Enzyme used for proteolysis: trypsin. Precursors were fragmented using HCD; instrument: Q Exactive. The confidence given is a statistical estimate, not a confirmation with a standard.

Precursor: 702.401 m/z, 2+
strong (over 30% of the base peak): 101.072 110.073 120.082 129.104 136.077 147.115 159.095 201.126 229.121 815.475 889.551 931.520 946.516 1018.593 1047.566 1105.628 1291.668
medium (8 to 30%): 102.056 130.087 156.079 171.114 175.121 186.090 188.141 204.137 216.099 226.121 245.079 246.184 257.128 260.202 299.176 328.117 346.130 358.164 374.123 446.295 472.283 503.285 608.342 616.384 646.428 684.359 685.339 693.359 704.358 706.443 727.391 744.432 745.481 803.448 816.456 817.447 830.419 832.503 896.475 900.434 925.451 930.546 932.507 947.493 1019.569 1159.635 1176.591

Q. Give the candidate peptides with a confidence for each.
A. LGQSEGSVSLSLVK (99%)

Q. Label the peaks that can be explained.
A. 101.072 (immonium Q) | 102.056 (immonium E) | 129.104 (y1-H2O) | 130.087 (y1-NH3) | 147.115 (y1) | 171.114 (b2) | 246.184 (y2) | 299.176 (b3) | 446.295 (y4) | 608.342 (y12-H2O++) | 646.428 (y6) | 745.481 (y7) | 815.475 (y8-NH3) | 832.503 (y8) | 889.551 (y9) | 1018.593 (y10) | 1105.628 (y11)